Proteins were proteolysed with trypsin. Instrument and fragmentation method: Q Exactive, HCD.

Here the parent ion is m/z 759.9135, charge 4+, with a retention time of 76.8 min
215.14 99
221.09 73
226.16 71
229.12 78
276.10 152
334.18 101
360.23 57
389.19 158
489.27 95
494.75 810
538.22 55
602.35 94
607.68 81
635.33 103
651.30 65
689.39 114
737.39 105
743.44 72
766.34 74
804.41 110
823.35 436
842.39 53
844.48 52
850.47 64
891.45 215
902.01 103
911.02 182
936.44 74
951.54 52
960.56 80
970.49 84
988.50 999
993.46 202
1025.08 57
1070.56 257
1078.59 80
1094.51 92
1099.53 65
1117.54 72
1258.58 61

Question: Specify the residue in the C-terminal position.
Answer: K = lysine.

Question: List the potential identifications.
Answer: M[+15.9949]QIFVKTLTGKTITLEVEPSDSIENVK (very strong)

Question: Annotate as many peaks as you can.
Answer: int. TL = 215.14, int. EV = 229.12, b2 = 276.10, y3 = 360.23, b3 = 389.19, y4 = 489.27, y9 2+ = 494.75, y5 = 602.35, b16 3+ = 607.68, b5 = 635.33, y6 = 689.39, y7 = 804.41, y8 = 891.45, b16-H2O 2+ = 902.01, b16 2+ = 911.02, b17-H2O 2+ = 951.54, b17 2+ = 960.56, y9-H2O = 970.49, y9 = 988.50, b18 2+ = 1025.08, b9 = 1078.59, y10-H2O = 1099.53, y10 = 1117.54

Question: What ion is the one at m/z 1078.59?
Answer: The peak at m/z 1078.59 belongs to b9, i.e. the first 9 residues (MQIFVKTLT), charge 1+.

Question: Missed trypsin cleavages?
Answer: 2; cleavage was missed after K6 and K11.